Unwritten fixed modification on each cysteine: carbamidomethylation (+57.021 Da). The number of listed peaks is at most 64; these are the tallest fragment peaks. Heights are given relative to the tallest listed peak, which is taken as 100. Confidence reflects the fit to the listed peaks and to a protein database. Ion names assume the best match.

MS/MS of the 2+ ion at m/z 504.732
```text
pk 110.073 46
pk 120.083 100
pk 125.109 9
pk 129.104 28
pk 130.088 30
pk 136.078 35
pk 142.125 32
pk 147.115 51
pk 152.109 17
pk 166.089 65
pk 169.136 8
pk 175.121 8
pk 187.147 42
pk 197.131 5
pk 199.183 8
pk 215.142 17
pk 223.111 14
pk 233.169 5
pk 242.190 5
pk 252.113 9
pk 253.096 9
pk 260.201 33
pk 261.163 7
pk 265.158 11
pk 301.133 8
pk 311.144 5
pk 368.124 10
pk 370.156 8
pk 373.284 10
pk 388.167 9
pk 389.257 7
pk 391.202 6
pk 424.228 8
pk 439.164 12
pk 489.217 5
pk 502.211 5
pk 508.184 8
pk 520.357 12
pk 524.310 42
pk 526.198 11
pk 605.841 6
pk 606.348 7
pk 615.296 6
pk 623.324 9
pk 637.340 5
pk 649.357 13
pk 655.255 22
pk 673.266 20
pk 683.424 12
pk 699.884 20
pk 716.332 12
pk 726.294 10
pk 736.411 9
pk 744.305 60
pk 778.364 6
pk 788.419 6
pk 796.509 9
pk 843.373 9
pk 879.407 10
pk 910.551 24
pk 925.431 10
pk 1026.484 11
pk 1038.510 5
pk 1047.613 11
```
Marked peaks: 166.089 (y1+ +F); 265.158 (y2+ +V); 253.096 (b2+ +DH); 368.124 (b3+ +D); 439.164 (b4+ +A); 526.198 (b5+ +S); 673.266 (b6+ +F); 744.305 (b7+ +A); 843.373 (b8+ +V); 623.324 (y6-H2O+); 508.184 (b5-H2O+); 655.255 (b6-H2O+); 726.294 (b7-H2O+); 110.073 (imm. H); 120.083 (imm. F)
Suggested sequence: DHDASFAVF
Confidence: very high, 99%
Alternative assignments: nothing close
PTMs: none; Monoisotopic mass: 1007.4349 Da; Explained intensity: 38%; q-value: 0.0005; Protein: Leucine--tRNA ligase (leuS, A0A2X0SDT2); Protein's organism: Brochothrix thermosphacta; Measured neutral mass: 1007.449 Da; Termini: one end was not made by the enzyme

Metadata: The sample: material: bacterial cells; medium: meat simulation medium; time: exponential growth phase. enzyme=trypsin. Run on Q Exactive HF-X, fragmented with HCD.